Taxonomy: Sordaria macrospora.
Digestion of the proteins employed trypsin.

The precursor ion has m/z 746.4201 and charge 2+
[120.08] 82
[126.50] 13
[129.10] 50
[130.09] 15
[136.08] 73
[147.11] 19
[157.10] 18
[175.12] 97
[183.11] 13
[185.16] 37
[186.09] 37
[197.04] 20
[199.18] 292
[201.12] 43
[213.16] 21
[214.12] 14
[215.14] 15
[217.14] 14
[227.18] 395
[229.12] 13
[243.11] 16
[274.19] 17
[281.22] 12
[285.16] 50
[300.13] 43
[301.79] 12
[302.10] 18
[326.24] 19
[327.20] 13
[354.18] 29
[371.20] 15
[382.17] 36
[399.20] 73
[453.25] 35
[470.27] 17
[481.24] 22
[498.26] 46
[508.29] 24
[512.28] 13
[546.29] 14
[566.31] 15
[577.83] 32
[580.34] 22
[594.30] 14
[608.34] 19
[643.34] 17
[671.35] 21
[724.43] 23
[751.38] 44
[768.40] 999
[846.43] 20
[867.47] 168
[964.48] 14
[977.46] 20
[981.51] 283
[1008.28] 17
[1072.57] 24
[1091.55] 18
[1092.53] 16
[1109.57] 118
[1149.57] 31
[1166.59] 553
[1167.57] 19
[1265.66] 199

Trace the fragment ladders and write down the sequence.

The precursor ion at m/z 746.4201 carries charge 2+, so its neutral mass is 1490.826 Da.

The y ladder begins at 19.018 (water plus a proton) and is read from the C-terminus:
y1 175.12: +156.10 = R
y2 274.19: +99.07 = V
y4 508.29: +234.10 = a gap, perhaps A + Y, or F + S, or H + P
y5 671.35: +163.06 = Y
y6 768.40: +97.05 = P
y7 867.47: +99.07 = V
y8 981.51: +114.04 = N
y9 1109.57: +128.06 = Q
y10 1166.59: +57.02 = G
y11 1265.66: +99.07 = V
Taking the last y ion from MH+ leaves 226.17 = a mass that would fit L/I + L/I

b series, read from the N-terminus, starting from a proton (1.007):
b2 227.18: +226.17 = a mass that would fit L/I + L/I
b3 326.24: +99.06 = V
b 724.43: +398.19 = residues left unassigned

From these steps alone: [gap 226.17]VGQNVPY[gap 234.10]VR.

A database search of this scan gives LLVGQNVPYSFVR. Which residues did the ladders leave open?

LL accounts for the 226.17 gap (calc. 226.168).
SF accounts for the 234.10 gap (calc. 234.100).
Calculated mass 1490.825 Da; observed 1490.826 Da.

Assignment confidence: near certain
Peak labels: 175.12 y1 | 274.19 y2 | 508.29 y4 | 671.35 y5 | 768.40 y6 | 867.47 y7 | 981.51 y8 | 1109.57 y9 | 1166.59 y10 | 1265.66 y11 | 227.18 b2 | 326.24 b3 | 724.43 b7 | 751.38 y6-NH3 | 546.29 y9-H2O++ | 1149.57 y10-NH3 | 608.34 b6-NH3 | 199.18 a2 | 129.10 internal-VG-CO | 157.10 internal-VG | 185.16 internal-LV-CO | 186.09 internal-GQ | 213.16 internal-LV | 214.12 internal-NV | 243.11 internal-QN | 285.16 internal-VGQ | 300.13 internal-GQN | 399.20 internal-VGQN | 120.08 immonium F | 136.08 immonium Y